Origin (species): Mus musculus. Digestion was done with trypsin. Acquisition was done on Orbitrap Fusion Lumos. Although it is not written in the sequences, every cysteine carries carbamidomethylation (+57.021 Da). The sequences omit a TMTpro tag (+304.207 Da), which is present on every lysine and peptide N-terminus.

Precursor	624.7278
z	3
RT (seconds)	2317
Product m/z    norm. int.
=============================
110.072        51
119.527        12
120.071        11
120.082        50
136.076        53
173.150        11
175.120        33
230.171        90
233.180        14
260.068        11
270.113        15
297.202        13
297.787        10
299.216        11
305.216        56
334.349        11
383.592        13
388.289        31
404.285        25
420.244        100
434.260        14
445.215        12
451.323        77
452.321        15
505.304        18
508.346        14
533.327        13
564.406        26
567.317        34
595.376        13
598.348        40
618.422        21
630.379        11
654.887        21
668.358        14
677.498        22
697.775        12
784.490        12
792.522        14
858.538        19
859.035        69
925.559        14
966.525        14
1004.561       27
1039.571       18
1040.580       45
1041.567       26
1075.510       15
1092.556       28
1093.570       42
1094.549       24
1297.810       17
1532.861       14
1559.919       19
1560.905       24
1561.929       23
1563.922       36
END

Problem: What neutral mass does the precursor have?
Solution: Mass (neutral) 1871.162 Da, computed as (m/z − 1.00728) × 3.

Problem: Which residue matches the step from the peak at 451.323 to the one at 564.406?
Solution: The gap comes to 113.083. The residue that fits is leucine or isoleucine (L/I), residue mass 113.084.

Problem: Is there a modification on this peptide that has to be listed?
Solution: Nope.

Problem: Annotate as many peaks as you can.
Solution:
b1: 420.244
y1: 451.323
tag ion: 305.216
b5^2+: 598.348
y2: 564.406
y3: 677.498
b6^2+: 654.887
y4: 792.522
b2: 533.327

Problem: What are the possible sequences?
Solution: DLKDDLIK
Probability correct: 0.99
Runners-up: none close

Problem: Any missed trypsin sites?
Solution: Yes, 1: after K3.